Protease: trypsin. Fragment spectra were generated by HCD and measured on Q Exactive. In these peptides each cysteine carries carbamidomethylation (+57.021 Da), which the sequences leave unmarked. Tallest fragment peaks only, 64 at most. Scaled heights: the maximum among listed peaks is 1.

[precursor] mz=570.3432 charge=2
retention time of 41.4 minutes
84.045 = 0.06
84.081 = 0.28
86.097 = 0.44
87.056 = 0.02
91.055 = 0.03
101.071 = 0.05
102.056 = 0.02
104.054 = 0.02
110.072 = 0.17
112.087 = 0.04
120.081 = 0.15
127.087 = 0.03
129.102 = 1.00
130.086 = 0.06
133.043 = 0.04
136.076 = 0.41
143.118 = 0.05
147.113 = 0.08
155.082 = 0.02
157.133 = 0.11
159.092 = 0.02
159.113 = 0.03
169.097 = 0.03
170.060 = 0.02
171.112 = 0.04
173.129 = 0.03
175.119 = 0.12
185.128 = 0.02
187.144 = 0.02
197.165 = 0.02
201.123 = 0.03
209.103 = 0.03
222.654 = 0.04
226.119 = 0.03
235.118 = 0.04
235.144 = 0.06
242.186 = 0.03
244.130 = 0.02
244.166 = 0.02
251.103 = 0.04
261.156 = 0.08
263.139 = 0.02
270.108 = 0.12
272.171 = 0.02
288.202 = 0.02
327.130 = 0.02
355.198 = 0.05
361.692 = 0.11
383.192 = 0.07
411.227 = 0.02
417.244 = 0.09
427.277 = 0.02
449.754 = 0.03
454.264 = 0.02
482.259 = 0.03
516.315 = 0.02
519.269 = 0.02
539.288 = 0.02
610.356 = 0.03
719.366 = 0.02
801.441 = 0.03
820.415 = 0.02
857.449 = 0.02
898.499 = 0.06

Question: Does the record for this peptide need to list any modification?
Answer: No, there is none to report.

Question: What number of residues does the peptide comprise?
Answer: 11 amino acid residues.

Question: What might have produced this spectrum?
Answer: {"LKPGDLVGVNK": "99%"}

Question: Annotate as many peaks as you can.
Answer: 147.113 -> y1 | 261.156 -> y2 | 417.244 -> y4 | 516.315 -> y5 | 801.441 -> y8 | 898.499 -> y9 | 449.754 -> y9++ | 242.186 -> b2 | 129.102 -> y1-H2O | 130.086 -> y1-NH3 | 244.130 -> y2-NH3 | 270.108 -> int PGD | 383.192 -> int PGDL | 482.259 -> int PGDLV | 84.081 -> imm K-NH3 | 86.097 -> imm L/I | 87.056 -> imm N

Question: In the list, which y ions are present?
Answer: y1, y2, y4, y5, y8 and y9.

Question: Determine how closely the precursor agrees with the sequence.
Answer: Against the calculated m/z of 570.3428, the error is +0.7 ppm.

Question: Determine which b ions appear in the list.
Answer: b2.